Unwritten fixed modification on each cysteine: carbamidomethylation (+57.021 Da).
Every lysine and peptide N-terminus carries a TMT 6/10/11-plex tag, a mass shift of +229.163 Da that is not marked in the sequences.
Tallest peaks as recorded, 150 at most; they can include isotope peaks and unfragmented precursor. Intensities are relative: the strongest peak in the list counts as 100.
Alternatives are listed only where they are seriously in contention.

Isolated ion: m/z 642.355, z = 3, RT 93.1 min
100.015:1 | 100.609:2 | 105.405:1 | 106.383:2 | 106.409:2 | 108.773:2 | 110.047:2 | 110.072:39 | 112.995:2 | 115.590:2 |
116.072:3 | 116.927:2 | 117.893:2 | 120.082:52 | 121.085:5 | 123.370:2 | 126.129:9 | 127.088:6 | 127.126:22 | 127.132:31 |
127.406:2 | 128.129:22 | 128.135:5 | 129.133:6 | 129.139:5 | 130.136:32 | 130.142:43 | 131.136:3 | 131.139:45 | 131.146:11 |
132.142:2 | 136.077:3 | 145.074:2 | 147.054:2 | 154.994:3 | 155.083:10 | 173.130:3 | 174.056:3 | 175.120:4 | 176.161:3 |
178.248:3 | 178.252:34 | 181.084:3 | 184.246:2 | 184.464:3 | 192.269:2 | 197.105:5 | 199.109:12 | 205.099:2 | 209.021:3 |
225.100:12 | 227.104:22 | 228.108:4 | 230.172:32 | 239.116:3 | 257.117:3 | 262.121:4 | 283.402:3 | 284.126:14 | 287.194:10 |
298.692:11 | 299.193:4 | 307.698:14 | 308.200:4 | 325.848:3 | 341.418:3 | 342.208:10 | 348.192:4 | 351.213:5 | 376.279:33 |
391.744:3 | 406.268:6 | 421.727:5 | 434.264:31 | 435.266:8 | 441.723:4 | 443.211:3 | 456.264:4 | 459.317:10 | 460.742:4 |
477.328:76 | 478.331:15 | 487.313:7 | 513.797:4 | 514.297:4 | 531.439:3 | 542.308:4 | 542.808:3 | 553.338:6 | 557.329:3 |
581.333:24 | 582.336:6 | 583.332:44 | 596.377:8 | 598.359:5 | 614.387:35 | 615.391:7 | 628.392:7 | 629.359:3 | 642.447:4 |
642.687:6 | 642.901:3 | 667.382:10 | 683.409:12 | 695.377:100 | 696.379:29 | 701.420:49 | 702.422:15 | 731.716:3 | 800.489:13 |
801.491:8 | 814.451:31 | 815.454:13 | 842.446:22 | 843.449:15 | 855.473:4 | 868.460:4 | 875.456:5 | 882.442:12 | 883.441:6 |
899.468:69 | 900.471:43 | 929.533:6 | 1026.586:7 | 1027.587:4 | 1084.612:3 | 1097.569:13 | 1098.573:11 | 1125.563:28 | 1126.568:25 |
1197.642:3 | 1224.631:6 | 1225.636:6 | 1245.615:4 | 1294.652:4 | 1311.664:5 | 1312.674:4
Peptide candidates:
1) GFFNFGPQ[Deamidated]VSHTK (very strong)
PTMs: deamidation on Q8 | Formula: C85[13C]8H135N19[15N]2O23 | Intensity explained: 85% | Backbone bonds with an ion: 12 of 12 | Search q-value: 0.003 | Measured neutral mass: 1924.043 Da | Residues the ladder does not order: none
Explained peaks: 695.38 [b4], 477.33 [y2], 899.47 [b6], 120.08 [imm. F], 701.42 [y4], 131.14 [reporter ion], 130.14 [reporter ion], 900.47 [b6 isotope], 110.07 [imm. H], 614.39 [y3], 376.28 [y1], 130.14 [reporter ion], 230.17 [tag ion], 434.26 [b2], 814.45 [a5], 127.13 [reporter ion], 696.38 [b4 isotope], 1125.56 [b8], 1126.57 [b8 isotope], 581.33 [b3], 842.45 [b5], 127.13 [reporter ion], 227.10 [int(PQ[Deamidated])], 128.13 [reporter ion], 843.45 [b5 isotope], 478.33 [y2 isotope], 702.42 [y4 isotope], 284.13 [int(GPQ[Deamidated])], 307.70 [y3++], 800.49 [y5], 815.45 [a5 isotope], 1097.57 [a8], 225.10 [int(SH)], 882.44 [b6-NH3], 199.11 [int(PQ[Deamidated]-CO)], 683.41 [y4-H2O], 1098.57 [a8 isotope], 298.69 [y3-H2O++], 131.15 [reporter ion], 667.38 [a4], 155.08 [int(GP)], 342.21 [y4-H2O++], 459.32 [y2-H2O], 287.19 [b1], 126.13 [reporter ion], 801.49 [y5 isotope], 596.38 [y3-H2O], 435.27 [b2 isotope], 615.39 [y3 isotope], 1026.59 [y7], 553.34 [a3], 929.53 [y6], 1224.63 [b9], 1225.64 [b9 isotope], 406.27 [a2], 883.44 [b6-NH3 isotope], 127.09 [int(GP-CO)], 129.13 [reporter ion], 582.34 [b3 isotope], 129.14 [reporter ion], 351.21 [y4++], 1311.66 [b10], 128.14 [reporter ion], 197.11 [int(SH-CO)], 121.09 [imm. F isotope], 514.30 [y7++ isotope], 1312.67 [b10 isotope], 308.20 [y3++ isotope], 542.31 [y8++], 262.12 [int(FN)], 513.80 [y7++], 1294.65 [b10-NH3], 456.26 [y6-H2O++], 299.19 [y3-H2O++ isotope], 228.11 [int(PQ[Deamidated]) isotope], 1027.59 [y7 isotope], 391.74 [y5-H2O++], 542.81 [y8++ isotope], 239.12 [int(HT)], 131.14 [reporter ion], 132.14 [reporter ion isotope], 205.10 [int(FG)]

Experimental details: The biological material was derived from Desulfitobacterium hafniense DCB-2. Recorded for this sample: strain: DCB-2; material: cells; extract: OFF-Gel peptide fraction; fraction: 09. Enzyme used for proteolysis: trypsin. Instrument and fragmentation method: Orbitrap Fusion Lumos, HCD.